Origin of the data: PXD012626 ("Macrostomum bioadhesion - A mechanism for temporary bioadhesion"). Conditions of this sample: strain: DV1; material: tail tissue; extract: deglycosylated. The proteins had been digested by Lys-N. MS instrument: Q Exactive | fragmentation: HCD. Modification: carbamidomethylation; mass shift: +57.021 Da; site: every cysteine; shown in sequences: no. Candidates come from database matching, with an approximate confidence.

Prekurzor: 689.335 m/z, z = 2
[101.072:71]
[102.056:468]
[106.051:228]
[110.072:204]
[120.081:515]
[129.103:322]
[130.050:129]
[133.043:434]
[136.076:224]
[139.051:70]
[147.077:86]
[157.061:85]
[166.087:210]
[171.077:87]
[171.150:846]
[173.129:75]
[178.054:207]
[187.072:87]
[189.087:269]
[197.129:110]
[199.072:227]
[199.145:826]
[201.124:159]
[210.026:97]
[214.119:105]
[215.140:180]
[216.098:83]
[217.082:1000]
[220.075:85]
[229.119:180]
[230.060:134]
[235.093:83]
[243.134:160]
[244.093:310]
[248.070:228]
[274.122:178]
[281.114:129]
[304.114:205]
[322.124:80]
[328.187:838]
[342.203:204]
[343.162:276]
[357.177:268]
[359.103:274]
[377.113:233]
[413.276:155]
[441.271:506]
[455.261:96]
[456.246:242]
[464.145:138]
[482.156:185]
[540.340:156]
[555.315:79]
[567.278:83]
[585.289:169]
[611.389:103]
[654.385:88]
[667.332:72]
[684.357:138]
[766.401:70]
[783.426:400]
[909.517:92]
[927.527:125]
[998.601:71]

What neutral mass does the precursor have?
The value is 1376.655 Da, the product of (m/z − 1.00728) and 2.

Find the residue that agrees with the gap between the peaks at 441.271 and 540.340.
Taking the difference yields 99.069, in agreement with valine (V), residue mass 99.068.

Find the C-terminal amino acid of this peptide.
S, serine.

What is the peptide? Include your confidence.
VVEIVNEICSES
Match confidence: near certain, 99%

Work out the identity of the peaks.
102.056 -> imm. E; 106.051 -> y(1); 133.043 -> imm. C(cam); 171.150 -> a(2); 199.145 -> b(2); 217.082 -> y(2)-H2O; 235.093 -> y(2); 304.114 -> y(3)-H2O; 322.124 -> y(3); 328.187 -> b(3); 342.203 -> int(VEI); 343.162 -> int(VNE); 357.177 -> int(NEI); 359.103 -> int(CSE-H2O); 377.113 -> int(CSE); 413.276 -> a(4); 441.271 -> b(4); 456.246 -> int(EIVN); 464.145 -> y(4)-H2O; 482.156 -> y(4); 540.340 -> b(5); 654.385 -> b(6); 766.401 -> b(7)-NH3; 783.426 -> b(7)

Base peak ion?
m/z 217.082 corresponds to y(2)-H2O, i.e. the last 2 residues (ES), charge 1+ after loss of water.

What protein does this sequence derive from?
Dynein light chain (A0A1I8FXY0), residues 87 to 98 (not unique: other genes encoding it, 3).

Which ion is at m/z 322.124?
The signal at m/z 322.124 corresponds to y(3), namely the last 3 residues (SES), charge 1+.